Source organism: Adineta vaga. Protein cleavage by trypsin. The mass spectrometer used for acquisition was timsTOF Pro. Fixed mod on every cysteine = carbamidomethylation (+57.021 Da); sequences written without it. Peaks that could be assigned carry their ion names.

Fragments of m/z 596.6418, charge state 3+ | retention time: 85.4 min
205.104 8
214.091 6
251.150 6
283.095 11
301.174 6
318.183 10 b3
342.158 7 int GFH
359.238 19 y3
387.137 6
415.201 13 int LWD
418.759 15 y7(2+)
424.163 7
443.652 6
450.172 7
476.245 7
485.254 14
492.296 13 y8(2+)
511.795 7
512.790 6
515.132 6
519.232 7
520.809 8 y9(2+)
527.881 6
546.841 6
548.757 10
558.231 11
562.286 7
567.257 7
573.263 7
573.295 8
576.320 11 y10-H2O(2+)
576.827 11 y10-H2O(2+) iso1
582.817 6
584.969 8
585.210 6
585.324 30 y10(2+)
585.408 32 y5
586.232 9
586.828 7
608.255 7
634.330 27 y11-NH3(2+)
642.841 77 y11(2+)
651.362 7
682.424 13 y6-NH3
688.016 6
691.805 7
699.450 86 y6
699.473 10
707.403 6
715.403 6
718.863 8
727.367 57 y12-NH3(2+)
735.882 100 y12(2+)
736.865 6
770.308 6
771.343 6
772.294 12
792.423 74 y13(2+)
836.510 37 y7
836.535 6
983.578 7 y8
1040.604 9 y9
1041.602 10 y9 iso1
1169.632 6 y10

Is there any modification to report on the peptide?
No modification to report.

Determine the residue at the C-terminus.
That is arginine (R).

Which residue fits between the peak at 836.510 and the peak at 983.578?
The step is 147.068; phenylalanine (F) has residue mass 147.068 and matches it.

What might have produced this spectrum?
GFLWDEGFHNLLIAR (90%)

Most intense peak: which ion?
m/z 735.882 is identified as y12(2+), representing the last 12 residues (WDEGFHNLLIAR), charge 2+.

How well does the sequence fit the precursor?
Against the calculated m/z of 596.6458, the error is -6.7 ppm.

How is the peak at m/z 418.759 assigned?
m/z 418.759: y7(2+), the last 7 residues (HNLLIAR), charge 2+.